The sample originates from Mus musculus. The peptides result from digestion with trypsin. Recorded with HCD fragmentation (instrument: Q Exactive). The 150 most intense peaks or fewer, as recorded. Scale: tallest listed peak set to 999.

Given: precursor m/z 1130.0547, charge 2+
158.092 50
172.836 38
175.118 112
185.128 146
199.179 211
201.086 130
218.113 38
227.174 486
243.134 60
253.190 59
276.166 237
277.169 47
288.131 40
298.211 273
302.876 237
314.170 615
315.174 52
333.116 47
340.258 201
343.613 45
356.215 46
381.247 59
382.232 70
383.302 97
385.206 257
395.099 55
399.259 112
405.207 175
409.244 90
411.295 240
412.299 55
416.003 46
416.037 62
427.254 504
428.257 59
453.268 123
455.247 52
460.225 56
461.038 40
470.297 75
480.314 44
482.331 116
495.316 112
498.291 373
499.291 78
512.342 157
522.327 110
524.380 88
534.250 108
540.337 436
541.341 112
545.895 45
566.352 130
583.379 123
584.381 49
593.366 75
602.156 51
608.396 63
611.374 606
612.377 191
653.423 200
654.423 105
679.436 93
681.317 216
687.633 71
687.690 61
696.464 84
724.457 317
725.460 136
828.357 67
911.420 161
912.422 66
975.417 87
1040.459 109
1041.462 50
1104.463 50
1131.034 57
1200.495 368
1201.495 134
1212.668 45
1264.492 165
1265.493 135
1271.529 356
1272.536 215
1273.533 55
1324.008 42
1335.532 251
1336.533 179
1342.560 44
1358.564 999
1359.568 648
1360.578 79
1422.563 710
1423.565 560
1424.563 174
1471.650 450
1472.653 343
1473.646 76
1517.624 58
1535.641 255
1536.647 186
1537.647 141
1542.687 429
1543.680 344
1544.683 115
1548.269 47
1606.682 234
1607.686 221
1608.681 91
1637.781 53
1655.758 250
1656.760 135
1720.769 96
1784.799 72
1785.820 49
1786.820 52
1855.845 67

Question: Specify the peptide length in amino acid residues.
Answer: 19 residues in total.

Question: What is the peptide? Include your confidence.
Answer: LLIAELAISAC(cam)EFM(ox)FEETR (99%)

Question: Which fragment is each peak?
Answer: 175.118 -> y1 | 276.166 -> y2 | 405.207 -> y3 | 534.250 -> y4 | 681.317 -> y5 | 828.357 -> y6 | 975.417 -> y7 | 1104.463 -> y8 | 1264.492 -> y9 | 1335.532 -> y10 | 1422.563 -> y11 | 1535.641 -> y12 | 1606.682 -> y13 | 227.174 -> b2 | 340.258 -> b3 | 411.295 -> b4 | 540.337 -> b5 | 653.423 -> b6 | 724.457 -> b7 | 158.092 -> y1-NH3 | 911.420 -> y7-CH4SO | 1040.459 -> y8-CH4SO | 1200.495 -> y9-CH4SO | 1271.529 -> y10-CH4SO | 1358.564 -> y11-CH4SO | 1471.650 -> y12-CH4SO | 1517.624 -> y12-H2O | 1542.687 -> y13-CH4SO | 1655.758 -> y14-CH4SO | 1784.799 -> y15-CH4SO | 1855.845 -> y16-CH4SO | 522.327 -> b5-H2O | 199.179 -> a2 | 383.302 -> a4 | 512.342 -> a5 | 696.464 -> a7 | 298.211 -> internal LIA | 314.170 -> internal IAE | 385.206 -> internal AELA | 427.254 -> internal LIAE | 277.169 -> y2 M+1 | 315.174 -> internal IAE M+1 | 412.299 -> b4 M+1 | 428.257 -> internal LIAE M+1 | 541.341 -> b5 M+1 | 654.423 -> b6 M+1 | 725.460 -> b7 M+1 | 912.422 -> y7-CH4SO M+1 | 1041.462 -> y8-CH4SO M+1 | 1201.495 -> y9-CH4SO M+1 | 1265.493 -> y9 M+1 | 1272.536 -> y10-CH4SO M+1 | 1273.533 -> y10-CH4SO M+2 | 1336.533 -> y10 M+1 | 1359.568 -> y11-CH4SO M+1 | 1360.578 -> y11-CH4SO M+2 | 1423.565 -> y11 M+1 | 1424.563 -> y11 M+2 | 1472.653 -> y12-CH4SO M+1 | 1473.646 -> y12-CH4SO M+2 | 1536.647 -> y12 M+1 | 1537.647 -> y12 M+2 | 1543.680 -> y13-CH4SO M+1 | 1544.683 -> y13-CH4SO M+2 | 1607.686 -> y13 M+1 | 1608.681 -> y13 M+2 | 1656.760 -> y14-CH4SO M+1

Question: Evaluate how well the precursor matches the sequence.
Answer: The theoretical m/z is 1130.0554, which gives an error of -0.6 ppm.

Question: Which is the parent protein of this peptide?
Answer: Long-chain specific acyl-CoA dehydrogenase, mitochondrial (Acadl, P51174), residues 293 to 311.

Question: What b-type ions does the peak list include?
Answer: b2, b3, b4, b5, b6 and b7.